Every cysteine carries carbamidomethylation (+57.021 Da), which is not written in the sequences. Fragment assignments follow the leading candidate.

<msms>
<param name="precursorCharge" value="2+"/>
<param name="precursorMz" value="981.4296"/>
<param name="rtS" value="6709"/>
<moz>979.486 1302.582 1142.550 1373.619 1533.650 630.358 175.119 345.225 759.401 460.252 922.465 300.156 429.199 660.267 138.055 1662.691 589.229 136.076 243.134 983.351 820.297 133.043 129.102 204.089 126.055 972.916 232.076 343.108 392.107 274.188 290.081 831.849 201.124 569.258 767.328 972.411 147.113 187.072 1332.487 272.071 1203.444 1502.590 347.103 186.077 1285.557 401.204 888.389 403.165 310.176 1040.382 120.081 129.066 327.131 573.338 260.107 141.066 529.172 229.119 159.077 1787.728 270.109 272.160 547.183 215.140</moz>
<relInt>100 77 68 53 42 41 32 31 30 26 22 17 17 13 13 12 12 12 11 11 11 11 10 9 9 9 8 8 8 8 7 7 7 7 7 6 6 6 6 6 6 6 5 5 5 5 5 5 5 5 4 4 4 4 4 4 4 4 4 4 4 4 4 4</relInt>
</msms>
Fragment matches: 175.119 (y(1) +R), 274.188 (y(2) +V), 345.225 (y(3) +A), 460.252 (y(4) +D), 573.338 (y(5) +I), 630.358 (y(6) +G), 759.401 (y(7) +E), 922.465 (y(8) +Y), 979.486 (y(9) +G), 1142.550 (y(10) +Y), 1302.582 (y(11) +C), 1373.619 (y(12) +A), 1533.650 (y(13) +C), 767.328 (y(13)^2+), 1662.691 (y(14) +E), 831.849 (y(14)^2+), 888.389 (y(15)^2+ +I), 187.072 (b(2) +AD), 300.156 (b(3) +I), 429.199 (b(4) +E), 589.229 (b(5) +C), 660.267 (b(6) +A), 820.297 (b(7) +C), 1040.382 (b(9) +YG), 1203.444 (b(10) +Y), 1332.487 (b(11) +E), 1502.590 (b(13) +GI), 1787.728 (b(16) +DAV), 1285.557 (y(11)-NH3), 159.077 (a(2)), 272.160 (a(3)), 401.204 (a(4)), 972.411 (prec-H2O^2+), 972.916 (prec-NH3^2+), 201.124 (int DI-CO), 215.140 (int IE-CO), 229.119 (int DI), 232.076 (int CA), 243.134 (int IE), 272.071 (int EC-H2O), 290.081 (int EC), 392.107 (int CAC), 403.165 (int IEC), 133.043 (Imm-C(cam)), 136.076 (Imm-Y)
Best match: ADIECACYGYEGIDAVR
Assignment confidence: 99%
PTMs: only the fixed ones; Calculated mass: 1960.8295 Da; Explained intensity: 87%; Bonds covered: 15 of 16; Species: Bombyx mori; Precursor neutral mass: 1960.845 Da; Order taken from the database: A1-D2

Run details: The sample is from Bombyx mori. Sample conditions: extract: HILIC glycopeptide enrichment, trypsin in-solution digest. Digestion: trypsin. The mass spectrometer used was Q Exactive HF, with HCD as the fragmentation method.